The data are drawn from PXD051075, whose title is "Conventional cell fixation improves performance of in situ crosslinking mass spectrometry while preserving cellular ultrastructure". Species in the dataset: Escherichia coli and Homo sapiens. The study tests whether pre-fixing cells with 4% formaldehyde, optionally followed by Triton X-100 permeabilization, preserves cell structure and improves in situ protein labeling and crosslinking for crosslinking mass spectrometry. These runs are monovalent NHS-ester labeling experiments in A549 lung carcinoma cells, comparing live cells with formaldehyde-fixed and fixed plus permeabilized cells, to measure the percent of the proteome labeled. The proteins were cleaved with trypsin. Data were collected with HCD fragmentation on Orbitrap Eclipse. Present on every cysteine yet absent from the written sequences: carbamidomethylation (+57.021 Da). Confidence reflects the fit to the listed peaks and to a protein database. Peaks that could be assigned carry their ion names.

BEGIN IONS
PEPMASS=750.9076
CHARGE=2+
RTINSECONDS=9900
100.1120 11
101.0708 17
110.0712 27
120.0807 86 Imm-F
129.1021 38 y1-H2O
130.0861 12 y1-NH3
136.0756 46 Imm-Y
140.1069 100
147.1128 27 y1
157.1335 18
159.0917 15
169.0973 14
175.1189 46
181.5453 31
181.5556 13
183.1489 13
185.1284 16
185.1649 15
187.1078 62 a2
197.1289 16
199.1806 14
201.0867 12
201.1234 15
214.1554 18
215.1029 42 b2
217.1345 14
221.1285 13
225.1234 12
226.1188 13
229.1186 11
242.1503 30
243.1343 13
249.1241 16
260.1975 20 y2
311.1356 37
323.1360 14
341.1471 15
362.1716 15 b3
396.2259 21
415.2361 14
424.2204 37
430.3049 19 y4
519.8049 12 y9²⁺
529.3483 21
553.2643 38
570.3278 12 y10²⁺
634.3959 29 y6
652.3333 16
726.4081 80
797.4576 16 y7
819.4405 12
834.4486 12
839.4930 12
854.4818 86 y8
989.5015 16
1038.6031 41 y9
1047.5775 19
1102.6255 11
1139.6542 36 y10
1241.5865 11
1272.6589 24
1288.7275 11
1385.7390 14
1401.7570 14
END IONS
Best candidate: DVFTK(+56.03)GYGFGLIK
Est. probability: 90%
Modified residues: propionylation on K5; Molecular formula: C73H109N15O19; Calculated mass: 1499.8024 Da; Precursor mass error: -1.2 ppm; Explained intensity: 38%; Bonds covered: 9 of 12; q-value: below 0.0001; Protein: Non-selective voltage-gated ion channel VDAC1 (VDAC1, P21796); Organism: Homo sapiens; Observed mass: 1499.801 Da